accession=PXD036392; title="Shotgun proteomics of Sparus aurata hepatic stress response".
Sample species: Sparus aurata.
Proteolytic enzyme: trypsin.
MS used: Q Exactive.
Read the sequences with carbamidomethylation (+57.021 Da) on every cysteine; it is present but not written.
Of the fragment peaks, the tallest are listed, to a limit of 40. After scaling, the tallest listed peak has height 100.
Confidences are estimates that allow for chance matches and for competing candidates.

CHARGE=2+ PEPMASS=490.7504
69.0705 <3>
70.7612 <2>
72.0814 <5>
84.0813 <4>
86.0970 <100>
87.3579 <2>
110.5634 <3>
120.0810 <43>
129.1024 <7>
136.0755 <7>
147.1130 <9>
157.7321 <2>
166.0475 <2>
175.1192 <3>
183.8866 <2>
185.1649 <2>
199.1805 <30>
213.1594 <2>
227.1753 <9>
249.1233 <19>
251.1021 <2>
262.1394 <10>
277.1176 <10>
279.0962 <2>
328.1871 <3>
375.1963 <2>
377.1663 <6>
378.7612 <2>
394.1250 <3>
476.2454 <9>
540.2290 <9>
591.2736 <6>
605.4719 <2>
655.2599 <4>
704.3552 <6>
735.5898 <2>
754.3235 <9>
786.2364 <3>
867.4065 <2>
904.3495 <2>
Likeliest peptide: ILVDYDDK (0.99)
Mods: none
Theoretical neutral mass: 979.4862 Da
Precursor error: +0.0 ppm
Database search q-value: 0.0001
Taxon: Sparus aurata
Ion assignments:
immonium L/I: 86.0970
a2: 199.1805
y2: 262.1394
b2: 227.1753
y4: 540.2290
y6: 754.3235
y1: 147.1130
immonium Y: 136.0755
y1-H2O: 129.1024
y3: 377.1663
immonium V: 72.0814
y5: 655.2599
immonium K-NH3: 84.0813
int(DYD): 394.1250
int(LVD): 328.1871
y7: 867.4065
int(DY): 279.0962
int(LV): 213.1594
int(LV-CO): 185.1649
int(DY-CO): 251.1021